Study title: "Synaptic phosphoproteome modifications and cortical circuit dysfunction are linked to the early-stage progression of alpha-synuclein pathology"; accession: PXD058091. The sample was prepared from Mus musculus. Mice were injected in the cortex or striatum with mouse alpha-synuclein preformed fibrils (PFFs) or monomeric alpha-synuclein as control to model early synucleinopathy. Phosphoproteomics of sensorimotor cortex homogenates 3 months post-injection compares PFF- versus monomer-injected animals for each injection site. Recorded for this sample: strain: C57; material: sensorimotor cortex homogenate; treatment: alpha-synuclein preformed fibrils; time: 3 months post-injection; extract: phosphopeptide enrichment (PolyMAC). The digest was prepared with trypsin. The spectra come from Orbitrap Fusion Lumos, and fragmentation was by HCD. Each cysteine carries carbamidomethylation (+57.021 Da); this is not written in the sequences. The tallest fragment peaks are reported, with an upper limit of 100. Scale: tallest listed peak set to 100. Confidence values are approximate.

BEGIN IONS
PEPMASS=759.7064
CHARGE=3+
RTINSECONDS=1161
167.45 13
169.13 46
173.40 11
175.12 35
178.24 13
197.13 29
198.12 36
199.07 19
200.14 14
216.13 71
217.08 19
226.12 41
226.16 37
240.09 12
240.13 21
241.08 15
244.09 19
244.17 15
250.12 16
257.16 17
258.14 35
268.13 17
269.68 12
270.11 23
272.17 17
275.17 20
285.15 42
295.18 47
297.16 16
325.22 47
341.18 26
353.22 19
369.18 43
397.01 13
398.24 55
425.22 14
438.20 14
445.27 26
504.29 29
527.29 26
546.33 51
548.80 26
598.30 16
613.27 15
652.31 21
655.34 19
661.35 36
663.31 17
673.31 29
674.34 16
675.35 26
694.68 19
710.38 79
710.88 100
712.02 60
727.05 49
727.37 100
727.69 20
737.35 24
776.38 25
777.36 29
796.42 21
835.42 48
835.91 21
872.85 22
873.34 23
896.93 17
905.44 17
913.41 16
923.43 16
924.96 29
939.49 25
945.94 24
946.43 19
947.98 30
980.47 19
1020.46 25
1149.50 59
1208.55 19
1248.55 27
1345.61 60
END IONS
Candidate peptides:
1. SKS(ph)PKPVKPVEDEDDTGLQK	high
2. S(ph)KSPKPVKPVEDEDDTGLQK	very low
The peaks do not settle the modification site.
Modified residues: phosphorylation on S3
Chemical formula: C94H158N25O38P
Mass error: +1.6 ppm
Cleavages seen: 13 of 19
Protein match: Protocadherin 1 (Pcdh1, F7BJK1)
Residues: 755-774
Species: Mus musculus
Measured neutral mass: 2276.097 Da
Order not fixed by the main ion series: S1-K2, P4-K5, P6-V7, D12-E13, G17-L18, Q19-K20
Fragment annotation (best match):
198.12: b2-H2O
216.13: b2
257.16: y2-H2O
258.14: y2-NH3
275.17: y2
285.15: b3-H3PO4
325.22: internal-KPV
445.27: y4
546.33: y5
661.35: y6
673.31: y12++
727.05: parent-H3PO4+++
737.35: y13++
776.38: y7
835.42: y15++
939.49: y17-NH3++
947.98: y17++
1020.46: y9
1149.50: y10
1248.55: y11
1345.61: y12